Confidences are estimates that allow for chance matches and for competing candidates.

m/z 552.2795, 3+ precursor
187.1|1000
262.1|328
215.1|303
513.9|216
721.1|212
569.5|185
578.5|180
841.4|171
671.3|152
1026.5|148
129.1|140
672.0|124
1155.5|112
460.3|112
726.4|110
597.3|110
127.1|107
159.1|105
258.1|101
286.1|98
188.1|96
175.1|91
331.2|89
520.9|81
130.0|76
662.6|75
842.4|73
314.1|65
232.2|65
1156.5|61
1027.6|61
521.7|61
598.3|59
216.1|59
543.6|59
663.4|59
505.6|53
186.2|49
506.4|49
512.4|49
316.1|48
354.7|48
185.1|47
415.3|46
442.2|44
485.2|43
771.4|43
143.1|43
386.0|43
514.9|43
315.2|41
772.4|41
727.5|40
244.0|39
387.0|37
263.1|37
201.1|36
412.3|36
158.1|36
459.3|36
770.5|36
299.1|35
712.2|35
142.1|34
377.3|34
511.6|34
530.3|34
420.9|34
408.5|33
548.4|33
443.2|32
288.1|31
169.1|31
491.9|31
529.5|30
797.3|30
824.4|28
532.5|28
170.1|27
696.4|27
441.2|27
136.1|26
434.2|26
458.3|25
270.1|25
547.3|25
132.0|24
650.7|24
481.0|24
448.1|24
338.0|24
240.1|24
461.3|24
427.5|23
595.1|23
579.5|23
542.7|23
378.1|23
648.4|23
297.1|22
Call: TIVWEGKDEHEVGR 99%
Modifications: none; Formula: C72H111N21O24; Precursor error: +3.4 ppm; Intensity explained: 51%; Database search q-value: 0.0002; Precursor neutral mass: 1653.817 Da; Order not shown by the fragments: T1-I2
Interpreted peaks: 159.1 = Imm-W, 175.1 = y1, 187.1 = a2, 215.1 = b2, 232.2 = y2, 331.2 = y3, 460.3 = y4, 461.3 = y4 13C, 485.2 = y8 2+, 513.9 = y9 2+, 520.9 = b9-H2O 2+, 569.5 = y10-H2O 2+, 578.5 = y10 2+, 597.3 = y5, 671.3 = y11 2+, 721.1 = y12 2+, 726.4 = y6, 727.5 = y6 13C, 841.4 = y7, 842.4 = y7 13C, 1026.5 = y9, 1027.6 = y9 13C, 1155.5 = y10, 1156.5 = y10 13C

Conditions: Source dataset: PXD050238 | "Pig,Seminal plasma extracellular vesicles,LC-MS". Material from Sus scrofa domesticus was analysed. Sample conditions: strain: Yorkshire; material: seminal plasma extracellular vesicles; extract: ultracentrifugation-isolated vesicles, urea lysis, FASP trypsin digest. Proteolysis: trypsin. Spectra were recorded on Orbitrap Fusion using HCD fragmentation. Fragments were measured at unit resolution, so match them within 0.5 m/z.